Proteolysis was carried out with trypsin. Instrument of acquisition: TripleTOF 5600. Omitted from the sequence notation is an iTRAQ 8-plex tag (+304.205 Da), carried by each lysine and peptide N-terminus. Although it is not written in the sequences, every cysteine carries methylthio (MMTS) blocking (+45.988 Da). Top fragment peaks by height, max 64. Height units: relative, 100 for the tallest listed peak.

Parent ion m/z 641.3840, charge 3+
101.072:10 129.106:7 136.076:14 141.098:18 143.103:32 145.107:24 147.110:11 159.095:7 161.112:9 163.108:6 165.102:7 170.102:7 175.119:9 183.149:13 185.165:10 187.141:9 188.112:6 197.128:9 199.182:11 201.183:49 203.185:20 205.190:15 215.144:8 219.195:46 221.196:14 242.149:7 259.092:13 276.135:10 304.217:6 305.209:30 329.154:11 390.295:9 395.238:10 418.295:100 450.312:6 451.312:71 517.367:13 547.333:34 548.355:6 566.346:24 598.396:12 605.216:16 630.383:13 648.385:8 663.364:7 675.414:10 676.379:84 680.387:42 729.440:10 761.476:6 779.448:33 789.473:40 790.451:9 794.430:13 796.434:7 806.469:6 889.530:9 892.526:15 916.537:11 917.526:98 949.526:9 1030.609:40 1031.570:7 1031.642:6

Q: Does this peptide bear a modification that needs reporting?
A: Negative.

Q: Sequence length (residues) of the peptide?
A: It contains 11 residues.

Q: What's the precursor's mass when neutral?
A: M = (m/z − 1.00728) × 3 = 1921.130 Da.

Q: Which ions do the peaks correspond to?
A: y1 451.312, y2 566.346, y3 680.387, y4 779.448, y5 892.526, b1 418.295, b2 547.333, b3 676.379, b4 789.473, b5 917.526, b6 1030.609, y3-17 663.364, a1 390.295, a3 648.385, a5 889.530, int LQ 242.149, int EE 259.092, imm(Q) 101.072, whole tag 305.209

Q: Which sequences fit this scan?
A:
1. IEELQLIVNDK [0.99]

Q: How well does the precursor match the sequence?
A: Compared with the calculated m/z (641.3855), the error amounts to -2.3 ppm.

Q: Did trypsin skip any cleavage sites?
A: No, none.

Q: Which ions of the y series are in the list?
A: y1, y2, y3, y4 and y5.